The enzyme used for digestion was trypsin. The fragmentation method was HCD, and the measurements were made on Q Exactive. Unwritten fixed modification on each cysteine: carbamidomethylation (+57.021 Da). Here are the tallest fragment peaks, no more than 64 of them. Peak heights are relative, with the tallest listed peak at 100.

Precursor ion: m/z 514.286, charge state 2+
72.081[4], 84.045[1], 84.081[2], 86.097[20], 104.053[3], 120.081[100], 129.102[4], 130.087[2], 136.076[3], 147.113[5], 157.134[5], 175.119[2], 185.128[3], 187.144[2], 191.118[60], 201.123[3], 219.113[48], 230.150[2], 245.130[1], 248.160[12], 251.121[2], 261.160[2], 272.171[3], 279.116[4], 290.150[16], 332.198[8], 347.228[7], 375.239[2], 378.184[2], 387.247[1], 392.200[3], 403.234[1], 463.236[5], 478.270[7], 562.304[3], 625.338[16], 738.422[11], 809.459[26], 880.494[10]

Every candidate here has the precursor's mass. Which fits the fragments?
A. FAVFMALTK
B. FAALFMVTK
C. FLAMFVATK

Which one? B, FAALFMVTK. How many b and y ions match? 5 for A, 11 for B and 6 for C.

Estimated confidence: confident, 99%
Peak identities: 72.081 -> Imm-V, 84.081 -> Imm-K-NH3, 86.097 -> Imm-L/I, 104.053 -> Imm-M, 120.081 -> Imm-F, 129.102 -> y(1)-H2O+, 130.087 -> y(1)-NH3+, 147.113 -> y(1)+, 157.134 -> internal AL-CO, 185.128 -> internal AL, 191.118 -> a(2)+, 201.123 -> internal VT, 219.113 -> b(2)+, 230.150 -> y(2)-H2O+, 248.160 -> y(2)+, 251.121 -> internal FM-CO, 261.160 -> internal LF, 279.116 -> internal FM, 290.150 -> b(3)+, 332.198 -> internal ALF, 347.228 -> y(3)+, 375.239 -> a(4)+, 378.184 -> internal FMV, 392.200 -> internal LFM, 403.234 -> b(4)+, 463.236 -> internal ALFM, 478.270 -> y(4)+, 625.338 -> y(5)+, 738.422 -> y(6)+, 809.459 -> y(7)+, 880.494 -> y(8)+